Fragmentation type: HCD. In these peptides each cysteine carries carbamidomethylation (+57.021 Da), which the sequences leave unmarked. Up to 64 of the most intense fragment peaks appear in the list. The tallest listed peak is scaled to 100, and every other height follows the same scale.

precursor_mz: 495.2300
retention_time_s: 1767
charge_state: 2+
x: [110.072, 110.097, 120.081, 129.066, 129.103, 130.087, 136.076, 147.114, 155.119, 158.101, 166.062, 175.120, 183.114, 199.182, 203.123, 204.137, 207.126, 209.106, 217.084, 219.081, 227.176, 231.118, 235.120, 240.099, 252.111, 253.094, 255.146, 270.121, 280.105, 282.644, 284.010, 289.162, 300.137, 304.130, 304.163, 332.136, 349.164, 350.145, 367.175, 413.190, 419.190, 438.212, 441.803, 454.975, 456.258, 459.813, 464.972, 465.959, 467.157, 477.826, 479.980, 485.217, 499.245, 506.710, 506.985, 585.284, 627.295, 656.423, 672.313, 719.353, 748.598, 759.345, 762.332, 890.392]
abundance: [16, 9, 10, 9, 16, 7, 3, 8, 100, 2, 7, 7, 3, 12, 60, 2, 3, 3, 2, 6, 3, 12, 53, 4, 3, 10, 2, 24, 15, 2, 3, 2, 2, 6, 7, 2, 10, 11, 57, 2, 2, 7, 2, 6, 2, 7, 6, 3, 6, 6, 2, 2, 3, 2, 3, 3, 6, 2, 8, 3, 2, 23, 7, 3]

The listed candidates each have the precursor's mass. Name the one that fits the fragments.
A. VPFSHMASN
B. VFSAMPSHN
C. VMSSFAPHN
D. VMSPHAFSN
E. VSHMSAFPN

The peptide is VMSSFAPHN (C). b and y ions that find a matching peak: 1 for A, 2 for B, 8 for C, 4 for D and 1 for E.

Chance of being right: 99%
Identified fragments:
| m/z | ion |
|---|---|
| 110.072 | imm. H |
| 120.081 | imm. F |
| 203.123 | a2 |
| 231.118 | b2 |
| 252.111 | y2-H2O |
| 253.094 | y2-NH3 |
| 270.121 | y2 |
| 300.137 | b3-H2O |
| 349.164 | y3-H2O |
| 350.145 | y3-NH3 |
| 367.175 | y3 |
| 438.212 | y4 |
| 585.284 | y5 |
| 672.313 | y6 |
| 759.345 | y7 |
| 890.392 | y8 |